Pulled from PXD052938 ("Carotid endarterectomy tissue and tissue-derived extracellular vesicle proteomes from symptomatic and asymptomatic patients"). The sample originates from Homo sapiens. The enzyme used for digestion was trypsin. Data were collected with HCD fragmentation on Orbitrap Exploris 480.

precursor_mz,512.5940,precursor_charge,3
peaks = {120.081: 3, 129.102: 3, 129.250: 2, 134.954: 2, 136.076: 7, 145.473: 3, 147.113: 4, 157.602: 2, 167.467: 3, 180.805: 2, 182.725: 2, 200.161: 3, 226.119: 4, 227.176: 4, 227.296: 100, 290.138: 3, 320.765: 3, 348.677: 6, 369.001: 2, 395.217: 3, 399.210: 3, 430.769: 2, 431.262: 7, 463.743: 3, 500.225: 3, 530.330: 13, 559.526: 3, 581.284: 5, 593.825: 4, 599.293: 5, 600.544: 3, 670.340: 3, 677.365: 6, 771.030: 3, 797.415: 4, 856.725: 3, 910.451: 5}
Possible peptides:
#1 NFHTVPYM(+15.99)VGINK	99%
Monoisotopic mass: 1534.7602 Da
Mass error: -0.0 ppm
Matched intensity: 26%
Bond coverage: 7 of 12
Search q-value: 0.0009
Protein's organism: Homo sapiens
Observed mass: 1534.760 Da
Residues the ladder does not order: N1-T4, G10-N12
Explained peaks:
120.081,imm(F)
129.102,y1-H2O
136.076,imm(Y)
147.113,y1
348.677,b6 2+
431.262,y4
500.225,b4
530.330,y5
581.284,b5-H2O
599.293,b5
677.365,y6